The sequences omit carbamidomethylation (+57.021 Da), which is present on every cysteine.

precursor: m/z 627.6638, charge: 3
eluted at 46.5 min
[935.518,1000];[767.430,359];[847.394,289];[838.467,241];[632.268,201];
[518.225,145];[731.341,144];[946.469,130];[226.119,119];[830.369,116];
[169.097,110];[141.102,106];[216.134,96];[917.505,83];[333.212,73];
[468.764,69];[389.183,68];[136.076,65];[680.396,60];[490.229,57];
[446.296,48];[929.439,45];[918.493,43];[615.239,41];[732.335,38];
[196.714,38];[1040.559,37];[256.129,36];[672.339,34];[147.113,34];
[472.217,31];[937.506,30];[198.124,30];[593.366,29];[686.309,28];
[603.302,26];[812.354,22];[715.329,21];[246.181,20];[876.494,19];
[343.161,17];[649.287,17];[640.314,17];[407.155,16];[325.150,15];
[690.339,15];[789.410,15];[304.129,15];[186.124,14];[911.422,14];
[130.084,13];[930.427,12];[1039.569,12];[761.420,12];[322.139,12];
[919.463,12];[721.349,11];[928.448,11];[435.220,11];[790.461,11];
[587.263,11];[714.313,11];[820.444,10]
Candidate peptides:
* SKPQYENVPASSFLSVK (very strong)
Mods: none
Molecular formula: C85H133N21O27
Error: +0.8 ppm
Matched intensity: 83%
Bond coverage: 11 of 16
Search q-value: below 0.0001
Protein match: Rhamnogalacturonase A/B/Epimerase-like pectate lyase domain-containing protein (SMACR_09511, A0A8S8ZC93)
Residues: 570-586
Taxon: Sordaria macrospora
Measured neutral mass: 1879.970 Da
Ion assignments: y1-NH3 (130.084), immonium Y (136.076), PA-CO internal (141.102), y1 (147.113), PA internal (169.097), b2-H2O (198.124), b2 (216.134), PQ internal (226.119), y2 (246.181), PAS internal (256.129), SSF-H2O internal (304.129), SSF internal (322.139), ENV-H2O internal (325.150), y3 (333.212), ENV internal (343.161), PQY internal (389.183), YEN internal (407.155), SSFL internal (435.220), y4 (446.296), PASSF internal (490.229), PQYE internal (518.225), y5 (593.366), PQYEN internal (632.268), y6 (680.396), y7 (767.430), b7-NH3 (830.369), y8 (838.467), b7 (847.394), y9-H2O (917.505), y9-NH3 (918.493), b8-H2O (928.448), b8-NH3 (929.439), y9 (935.518), b8 (946.469)

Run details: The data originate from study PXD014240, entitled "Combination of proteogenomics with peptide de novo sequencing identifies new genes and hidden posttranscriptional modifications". The sample was sourced from Sordaria macrospora. Sample conditions: strain: R19027 (wild type); genotype: wild type; genome: PRJNA391581; material: mycelium; time: 7 days; medium: BMM liquid medium; method: trypsin digestion, pH 8. The peptides come from proteins digested with trypsin.